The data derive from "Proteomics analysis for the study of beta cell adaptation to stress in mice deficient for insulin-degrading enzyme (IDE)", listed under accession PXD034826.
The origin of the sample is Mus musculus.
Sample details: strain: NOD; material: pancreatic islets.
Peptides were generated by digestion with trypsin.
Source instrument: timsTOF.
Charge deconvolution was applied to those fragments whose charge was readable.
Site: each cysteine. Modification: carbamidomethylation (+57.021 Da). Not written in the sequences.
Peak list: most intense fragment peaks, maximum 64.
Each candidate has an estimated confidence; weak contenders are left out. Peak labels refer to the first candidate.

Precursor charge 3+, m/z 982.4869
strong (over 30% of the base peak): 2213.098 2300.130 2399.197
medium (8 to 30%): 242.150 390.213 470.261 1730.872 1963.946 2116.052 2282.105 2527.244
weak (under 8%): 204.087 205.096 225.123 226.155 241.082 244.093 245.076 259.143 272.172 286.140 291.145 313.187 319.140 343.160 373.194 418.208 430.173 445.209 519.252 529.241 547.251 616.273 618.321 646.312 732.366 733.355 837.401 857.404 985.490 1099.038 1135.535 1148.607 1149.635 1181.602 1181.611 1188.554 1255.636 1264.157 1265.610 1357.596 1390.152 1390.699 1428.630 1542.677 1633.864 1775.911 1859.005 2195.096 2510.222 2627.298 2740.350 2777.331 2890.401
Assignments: 732.366 = y11++; 1775.911 = y14; 2116.052 = y17; 2213.098 = y18; 2300.130 = y19; 2399.197 = y20; 2627.298 = y22; 205.096 = b2; 319.140 = b4; 418.208 = b5; 547.251 = b6; 646.312 = b7; 733.355 = b8; 2195.096 = y18-H2O; 2282.105 = y19-H2O; 2510.222 = y21-H2O; 529.241 = b6-H2O; 291.145 = a4; 390.213 = a5; 519.252 = a6; 618.321 = a7; 244.093 = internal-NE; 286.140 = internal-GVQ(+0.98); 313.187 = internal-NVV; 343.160 = internal-ENV
Likeliest peptide: GFGGVQ(+0.98)VSPPNENVVVHNPSRPWWER (prob. 0.90)
Modified residues: deamidation on Q6 | Calculated mass: 2944.4369 Da | Mass error: +0.7 ppm | Intensity explained: 62% | Bonds covered: 9 of 25 | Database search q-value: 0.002 | Observed mass: 2944.439 Da | Stretches of unproven order: G1-F2, P10-E12, N13-V15, V16-R26